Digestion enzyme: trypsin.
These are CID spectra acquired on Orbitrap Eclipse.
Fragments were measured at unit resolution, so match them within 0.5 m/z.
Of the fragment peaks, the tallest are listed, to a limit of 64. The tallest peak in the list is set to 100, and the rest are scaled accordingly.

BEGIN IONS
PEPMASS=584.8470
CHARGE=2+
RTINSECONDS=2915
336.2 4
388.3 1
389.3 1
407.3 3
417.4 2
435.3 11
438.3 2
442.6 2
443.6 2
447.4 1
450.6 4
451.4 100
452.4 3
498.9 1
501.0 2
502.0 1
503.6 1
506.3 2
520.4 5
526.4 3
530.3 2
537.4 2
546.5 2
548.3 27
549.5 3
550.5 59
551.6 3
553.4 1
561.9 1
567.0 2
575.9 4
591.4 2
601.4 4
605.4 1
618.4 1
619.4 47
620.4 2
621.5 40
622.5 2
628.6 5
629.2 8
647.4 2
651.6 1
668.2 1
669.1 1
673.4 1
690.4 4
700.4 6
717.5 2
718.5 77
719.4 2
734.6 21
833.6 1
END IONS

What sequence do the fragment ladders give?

The precursor, m/z 584.8470 with charge state 2+, has neutral mass 1167.679 Da.

The y series is read from the C-terminus and starts from water plus a proton (19.018):
y1 451.4: +432.4 = K(+304.21)
y2 550.5: +99.1 = V
y3 621.5: +71.0 = A
y4 734.6: +113.1 = L/I
The last y ion falls 434.1 short of MH+, which corresponds to unidentified residues

b ladder, read from the N-terminal end, beginning with a proton (1.007):
b ion 336.2: +335.2 = unidentified residues
b ion 435.3: +99.1 = V
b ion 548.3: +113.0 = L/I
b ion 619.4: +71.1 = A
b ion 718.5: +99.1 = V
Spacing between the final b ion and MH+ minus water: 432.2 = K(+304.21)

Result: (335.2 Da)VLAVK(+304.21), incomplete where a mass is shown. L stands for leucine or isoleucine, which have the same mass.

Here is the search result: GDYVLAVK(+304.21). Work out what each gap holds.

Gap 335.2 -> GDY (335.112)
Calculated mass 1167.682 Da; observed 1167.679 Da.

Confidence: high
Ions assigned: y1 451.4, y2 550.5, y3 621.5, y4 734.6, b3 336.2, b4 435.3, b5 548.3, b6 619.4, b7 718.5, b6-H2O 601.4, b7-H2O 700.4, a4 407.3, a7 690.4, prec-H2O^2 575.9, y1 iso1 452.4, b5 iso1 549.5, y2 iso1 551.6, b6 iso1 620.4, y3 iso1 622.5, b7 iso1 719.4